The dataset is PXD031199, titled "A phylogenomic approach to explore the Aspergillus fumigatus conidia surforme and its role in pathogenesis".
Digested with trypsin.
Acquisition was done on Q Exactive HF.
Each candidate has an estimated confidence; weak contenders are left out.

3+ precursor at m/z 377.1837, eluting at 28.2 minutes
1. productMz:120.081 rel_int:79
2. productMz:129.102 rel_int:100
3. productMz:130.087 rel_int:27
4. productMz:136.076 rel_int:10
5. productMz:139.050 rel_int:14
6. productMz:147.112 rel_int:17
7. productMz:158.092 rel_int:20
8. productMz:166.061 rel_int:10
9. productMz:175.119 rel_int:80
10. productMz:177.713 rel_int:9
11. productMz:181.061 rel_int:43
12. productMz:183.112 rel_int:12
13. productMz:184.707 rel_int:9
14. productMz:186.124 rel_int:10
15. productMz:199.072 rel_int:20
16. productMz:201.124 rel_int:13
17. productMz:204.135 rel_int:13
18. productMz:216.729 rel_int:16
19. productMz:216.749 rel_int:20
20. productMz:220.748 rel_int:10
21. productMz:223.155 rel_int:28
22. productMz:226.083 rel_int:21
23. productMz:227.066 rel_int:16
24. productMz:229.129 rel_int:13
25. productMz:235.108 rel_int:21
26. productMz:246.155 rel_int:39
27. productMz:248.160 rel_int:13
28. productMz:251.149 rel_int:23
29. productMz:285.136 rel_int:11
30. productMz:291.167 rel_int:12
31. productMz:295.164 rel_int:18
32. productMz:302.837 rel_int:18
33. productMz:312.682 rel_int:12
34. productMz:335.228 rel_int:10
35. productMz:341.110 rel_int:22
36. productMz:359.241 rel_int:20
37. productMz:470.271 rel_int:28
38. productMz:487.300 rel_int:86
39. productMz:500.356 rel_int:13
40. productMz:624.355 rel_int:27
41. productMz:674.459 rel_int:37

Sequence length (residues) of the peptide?
Number of residues: 9.

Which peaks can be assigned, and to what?
175.12: y1 +R, 246.16: y2 +A, 359.24: y3 +I, 487.30: y4 +Q, 624.36: y5 +H, 312.68: y5²⁺, 158.09: y1-NH3, 229.13: y2-NH3, 470.27: y4-NH3, 226.08: b2-H2O, 227.07: b2-NH3, 341.11: b3-H2O, 285.14: internal FH, 120.08: immonium F

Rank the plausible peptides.
1. QDDFHQIAR [99%]

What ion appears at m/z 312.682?
That peak, m/z 312.682, is y5²⁺: the last 5 residues (HQIAR), charge 2+.